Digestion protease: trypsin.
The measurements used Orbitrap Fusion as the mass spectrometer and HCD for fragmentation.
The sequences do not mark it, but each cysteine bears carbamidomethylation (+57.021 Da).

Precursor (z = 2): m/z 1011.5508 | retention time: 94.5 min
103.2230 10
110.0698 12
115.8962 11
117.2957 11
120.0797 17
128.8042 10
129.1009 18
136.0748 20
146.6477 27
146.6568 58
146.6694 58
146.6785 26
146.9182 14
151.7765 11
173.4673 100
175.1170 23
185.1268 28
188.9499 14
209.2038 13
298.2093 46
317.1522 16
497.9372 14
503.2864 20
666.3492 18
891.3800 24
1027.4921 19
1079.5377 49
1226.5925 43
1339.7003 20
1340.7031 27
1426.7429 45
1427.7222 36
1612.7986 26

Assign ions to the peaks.
y1 +R 175.1170 | y4 +TNL 503.2864 | y5 +Y 666.3492 | y9 1079.5377 | y10 +F 1226.5925 | b2 +LA 185.1268 | b3 +L 298.2093 | imm. F 120.0797 | imm. Y 136.0748

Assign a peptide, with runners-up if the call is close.
1. LALIGQSLFGQEVYTNLR, high

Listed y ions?
y1, y4, y5, y9 and y10.

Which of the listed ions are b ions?
b2 and b3.

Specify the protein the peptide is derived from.
formyltetrahydrofolate dehydrogenase (H4Q32_021830, A0ABQ8MRQ3), residues 45 to 62.

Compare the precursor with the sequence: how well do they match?
The m/z calculates to 1011.5546, so the error is -3.7 ppm.